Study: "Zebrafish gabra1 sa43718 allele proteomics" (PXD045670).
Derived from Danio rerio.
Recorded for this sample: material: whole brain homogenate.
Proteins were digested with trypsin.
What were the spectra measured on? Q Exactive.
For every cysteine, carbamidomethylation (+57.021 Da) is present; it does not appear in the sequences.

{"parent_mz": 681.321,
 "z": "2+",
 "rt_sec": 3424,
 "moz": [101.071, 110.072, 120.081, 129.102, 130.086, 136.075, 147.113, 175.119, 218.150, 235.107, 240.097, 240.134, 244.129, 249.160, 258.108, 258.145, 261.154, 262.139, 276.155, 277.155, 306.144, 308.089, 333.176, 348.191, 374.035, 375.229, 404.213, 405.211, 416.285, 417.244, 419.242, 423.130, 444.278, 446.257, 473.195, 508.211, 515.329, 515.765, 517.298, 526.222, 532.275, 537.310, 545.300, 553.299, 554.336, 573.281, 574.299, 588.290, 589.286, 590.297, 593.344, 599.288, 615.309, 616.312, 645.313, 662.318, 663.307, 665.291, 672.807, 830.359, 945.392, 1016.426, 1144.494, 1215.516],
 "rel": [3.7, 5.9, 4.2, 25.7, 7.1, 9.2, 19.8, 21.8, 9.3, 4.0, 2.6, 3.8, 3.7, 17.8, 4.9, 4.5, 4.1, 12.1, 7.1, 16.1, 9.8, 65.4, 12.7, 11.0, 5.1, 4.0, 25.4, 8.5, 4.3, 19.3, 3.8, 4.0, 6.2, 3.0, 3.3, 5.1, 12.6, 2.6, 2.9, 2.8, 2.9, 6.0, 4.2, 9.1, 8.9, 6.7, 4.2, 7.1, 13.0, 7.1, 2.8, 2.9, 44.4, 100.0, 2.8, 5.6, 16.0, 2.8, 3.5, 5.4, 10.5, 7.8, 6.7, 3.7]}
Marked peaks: 101.07 [Q immonium]; 129.10 [y1-18]; 130.09 [y1-17]; 147.11 [y1]; 218.15 [y2]; 417.24 [y4]; 473.20 [b8(2+)]; 515.77 [y9(2+)]; 532.28 [y5]; 573.28 [y10(2+)]; 672.81 [precursor-17(2+)]; 830.36 [b7]; 945.39 [b8]; 1016.43 [b9]; 1144.49 [b10]; 1215.52 [b11]
Candidate: SEDRNIDDAQAK, probability 99%
PTMs: none
Elemental formula: C53H88N18O24
Bond coverage: 7 of 11
Source protein: Annexin (anxa1c, Q804H0)
Location: 184-195
Species: Danio rerio
Order not shown by the fragments: S1-E2, R4-D7